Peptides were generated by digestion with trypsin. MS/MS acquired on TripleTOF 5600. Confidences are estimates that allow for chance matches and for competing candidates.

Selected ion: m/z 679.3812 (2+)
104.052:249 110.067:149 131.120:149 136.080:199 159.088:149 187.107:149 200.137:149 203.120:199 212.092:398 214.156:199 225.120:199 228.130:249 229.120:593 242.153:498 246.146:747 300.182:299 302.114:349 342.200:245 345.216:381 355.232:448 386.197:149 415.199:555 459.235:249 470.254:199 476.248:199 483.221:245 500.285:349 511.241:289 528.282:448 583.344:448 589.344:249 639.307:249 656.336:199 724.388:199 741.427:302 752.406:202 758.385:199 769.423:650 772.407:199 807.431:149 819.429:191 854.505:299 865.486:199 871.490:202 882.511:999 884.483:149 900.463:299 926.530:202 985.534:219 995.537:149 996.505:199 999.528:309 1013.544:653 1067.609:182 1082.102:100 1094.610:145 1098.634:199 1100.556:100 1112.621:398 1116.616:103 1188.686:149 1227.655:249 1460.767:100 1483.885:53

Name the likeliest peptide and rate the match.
{"LQLLDWLMVNL": 0.99}

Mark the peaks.
y2 246.146, y3 345.216, y4 476.248, y5 589.344, y9 1116.616, b2 242.153, b3 355.232, b5 583.344, b6 769.423, b7 882.511, b8 1013.544, b9 1112.621, y2-NH3 229.120, y4-NH3 459.235, y6-NH3 758.385, y8-H2O 985.534, y10-NH3 1227.655, b2-NH3 225.120, b6-NH3 752.406, b7-NH3 865.486, b8-H2O 995.537, b8-NH3 996.505, b9-H2O 1094.610, a2 214.156, a6 741.427, internal-DW 302.114, internal-LDW 415.199, internal-LLDW 528.282, M immonium 104.052

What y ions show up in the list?
y2, y3, y4, y5 and y9.

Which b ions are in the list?
b2, b3, b5, b6, b7, b8 and b9.